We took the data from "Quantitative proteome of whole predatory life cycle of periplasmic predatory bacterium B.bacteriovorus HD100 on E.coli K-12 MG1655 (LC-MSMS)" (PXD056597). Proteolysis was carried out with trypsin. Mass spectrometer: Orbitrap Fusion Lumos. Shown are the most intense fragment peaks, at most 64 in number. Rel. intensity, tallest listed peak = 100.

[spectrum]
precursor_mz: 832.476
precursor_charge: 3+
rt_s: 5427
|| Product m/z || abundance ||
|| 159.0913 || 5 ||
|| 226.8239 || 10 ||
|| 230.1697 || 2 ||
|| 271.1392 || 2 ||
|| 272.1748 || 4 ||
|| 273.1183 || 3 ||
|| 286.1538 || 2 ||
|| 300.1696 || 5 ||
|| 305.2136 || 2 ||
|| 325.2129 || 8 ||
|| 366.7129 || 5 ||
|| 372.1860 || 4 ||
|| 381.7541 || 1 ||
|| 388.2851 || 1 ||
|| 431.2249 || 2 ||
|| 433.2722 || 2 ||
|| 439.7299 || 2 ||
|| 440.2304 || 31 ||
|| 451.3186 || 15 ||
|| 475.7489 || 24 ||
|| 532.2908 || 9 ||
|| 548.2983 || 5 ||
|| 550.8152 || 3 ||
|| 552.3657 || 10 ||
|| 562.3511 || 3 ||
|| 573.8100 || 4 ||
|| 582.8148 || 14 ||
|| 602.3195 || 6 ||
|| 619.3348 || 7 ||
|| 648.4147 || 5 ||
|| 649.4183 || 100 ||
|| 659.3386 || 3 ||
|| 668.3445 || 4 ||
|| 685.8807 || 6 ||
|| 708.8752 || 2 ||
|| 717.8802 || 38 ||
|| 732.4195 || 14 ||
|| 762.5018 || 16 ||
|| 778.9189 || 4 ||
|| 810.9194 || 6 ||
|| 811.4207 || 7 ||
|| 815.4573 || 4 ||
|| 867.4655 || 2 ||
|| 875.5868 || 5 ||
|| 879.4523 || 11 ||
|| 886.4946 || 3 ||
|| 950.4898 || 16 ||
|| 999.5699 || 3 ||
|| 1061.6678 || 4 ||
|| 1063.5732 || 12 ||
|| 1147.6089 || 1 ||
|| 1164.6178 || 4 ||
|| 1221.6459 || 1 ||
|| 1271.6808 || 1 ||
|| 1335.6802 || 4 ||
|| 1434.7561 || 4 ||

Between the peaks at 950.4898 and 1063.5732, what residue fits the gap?
It works out to 113.0834, which fits leucine or isoleucine (L/I) (residue mass 113.0841).

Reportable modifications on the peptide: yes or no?
Yes. Modification entry: a TMTpro tag on the N-terminus, oxidation on M5 and a TMTpro tag on K17.

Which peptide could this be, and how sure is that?
(+304.21)-QDALM(+15.99)ALTGNVWLIPTK(+304.21)
Probability: 99%
Alternative assignments: none close

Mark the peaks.
y3 = 649.4183; b6 = 950.4898; y4 = 762.5018; y1 = 451.3186; b4 = 732.4195; b7 = 1063.5732; b5 = 879.4523; y2 = 552.3657; y3++ = 325.2129; b3 = 619.3348; imm. W = 159.0913; y5 = 875.5868; b2 = 548.2983; int. WL = 300.1696; b11 = 1434.7561; int. WL-CO = 272.1748; int. TGNV = 372.1860; b5-CH4SO = 815.4573; y6 = 1061.6678; b8 = 1164.6178; b10 = 1335.6802; int. TGN = 273.1183; b6-CH4SO = 886.4946; b7-CH4SO = 999.5699; int. VW = 286.1538; cleaved tag = 305.2136; int. GNV = 271.1392; b1 = 433.2722; b10-CH4SO = 1271.6808; b9 = 1221.6459; y4++ = 381.7541